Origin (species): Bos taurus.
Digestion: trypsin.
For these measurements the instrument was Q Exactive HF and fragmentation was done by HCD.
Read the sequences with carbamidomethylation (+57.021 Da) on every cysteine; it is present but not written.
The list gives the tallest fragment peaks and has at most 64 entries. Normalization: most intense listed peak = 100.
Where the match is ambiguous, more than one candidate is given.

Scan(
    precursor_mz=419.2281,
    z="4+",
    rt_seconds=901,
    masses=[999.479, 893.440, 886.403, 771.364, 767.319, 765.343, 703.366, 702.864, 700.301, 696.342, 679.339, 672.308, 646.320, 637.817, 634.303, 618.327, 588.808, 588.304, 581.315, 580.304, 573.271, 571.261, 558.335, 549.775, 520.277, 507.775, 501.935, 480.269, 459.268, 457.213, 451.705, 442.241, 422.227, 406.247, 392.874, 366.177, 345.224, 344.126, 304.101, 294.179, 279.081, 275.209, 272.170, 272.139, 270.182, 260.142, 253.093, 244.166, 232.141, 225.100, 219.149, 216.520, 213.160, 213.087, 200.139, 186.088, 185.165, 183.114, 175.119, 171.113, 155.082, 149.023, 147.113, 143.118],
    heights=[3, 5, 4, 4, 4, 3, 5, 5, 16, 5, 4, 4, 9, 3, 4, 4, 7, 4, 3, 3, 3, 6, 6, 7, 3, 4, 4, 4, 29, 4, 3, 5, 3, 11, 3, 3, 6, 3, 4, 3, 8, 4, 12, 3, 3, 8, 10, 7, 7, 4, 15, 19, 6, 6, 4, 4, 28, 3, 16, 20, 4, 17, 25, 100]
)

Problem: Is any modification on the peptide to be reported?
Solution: The answer is no.

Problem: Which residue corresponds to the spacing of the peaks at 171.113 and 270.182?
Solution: They sit 99.069 apart, and that matches valine (V) (residue mass 99.068).

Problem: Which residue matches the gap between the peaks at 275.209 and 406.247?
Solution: Observed 131.038, residue mass 131.040, matched to methionine (M).

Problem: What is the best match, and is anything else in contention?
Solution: GLVLDHGARHPDMKK
Probability correct: 99%
Lower-ranked matches: nothing close

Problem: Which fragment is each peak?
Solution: 147.113 y(1); 275.209 y(2); 406.247 y(3); 618.327 y(5); 520.277 y(9)^2; 588.808 y(10)^2; 392.874 y(10)^3; 646.320 y(11)^2; 702.864 y(12)^2; 501.935 y(13)^3; 171.113 b(2); 270.182 b(3); 143.118 a(2); 344.126 internal PDM; 366.177 internal LDH; 422.227 internal HGAR; 703.366 y(12)^2 M+1
Probably mixed in: RDQGNEVNIGR, charge 3, m/z 419.88; its peaks: 175.119 y(1); 232.141 y(2); 345.224 y(3); 457.213 b(4); 459.268 y(4); 558.335 y(5); 571.261 b(5); 700.301 b(6)